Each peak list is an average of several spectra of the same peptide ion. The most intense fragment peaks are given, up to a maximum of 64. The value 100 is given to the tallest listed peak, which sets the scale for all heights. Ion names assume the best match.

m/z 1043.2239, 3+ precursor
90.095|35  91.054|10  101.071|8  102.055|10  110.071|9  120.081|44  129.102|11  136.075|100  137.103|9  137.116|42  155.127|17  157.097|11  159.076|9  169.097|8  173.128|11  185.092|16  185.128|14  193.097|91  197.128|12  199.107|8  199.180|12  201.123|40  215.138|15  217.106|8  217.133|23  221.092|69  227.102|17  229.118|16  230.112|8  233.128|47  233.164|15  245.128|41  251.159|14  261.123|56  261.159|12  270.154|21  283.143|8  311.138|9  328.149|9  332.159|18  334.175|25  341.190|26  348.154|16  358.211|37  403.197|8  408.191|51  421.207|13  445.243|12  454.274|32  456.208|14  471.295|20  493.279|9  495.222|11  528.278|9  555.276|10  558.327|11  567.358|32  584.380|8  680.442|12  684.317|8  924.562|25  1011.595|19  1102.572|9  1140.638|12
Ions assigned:
- 136.075: immonium Y
- 193.097: a2
- 221.092: b2
- 261.123: int. PY
- 408.191: int. PYF
- 233.128: int. PY-CO
- 120.081: immonium F
- 137.116: y1-H2O
- 245.128: int. PF
- 201.123: int. LS
- 358.211: int. PFI
- 454.274: y4
- 567.358: y5
- 341.190: y3
- 334.175: b3
- 924.562: y8
- 217.133: int. PF-CO
- 270.154: y2
- 471.295: int. PFIL
- 1011.595: y9
- 332.159: int. SPF
- 227.102: int. PE
- 155.127: y1
- 185.092: int. SP
- 229.118: int. VE
- 348.154: int. SPY
- 233.164: int. FI-CO
- 456.208: int. PETGA
- 251.159: int. NK[Label:13C(6)15N(2)]
- 185.128: int. LA
- 421.207: b4
- 261.159: int. FI
- 1140.638: y10
- 680.442: y6
- 445.243: int. SPFI
- 495.222: int. SPYF
- 157.097: int. SP-CO
- 173.128: int. LS-CO
- 102.055: immonium E
- 555.276: int. PETGAV
- 328.149: int. PET
- 311.138: int. YF
- 159.076: int. TG
- 199.107: int. PE-CO
- 403.197: b4-H2O
- 584.380: int. PFILL
- 230.112: int. TGA
- 283.143: int. YF-CO
Plausible peptides:
1) GYLSPYFINK[Label:13C(6)15N(2)]PETGAVELESPFILLADK[Label:13C(6)15N(2)], probability 0.90
Modifications: a heavy SILAC label on K10 and a heavy SILAC label on K28 | Calculated monoisotopic mass: 3126.6500 Da | Bond coverage: 12 of 27 | Protein's organism: Escherichia coli

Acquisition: Biological source: Escherichia coli. Precursors were fragmented using HCD.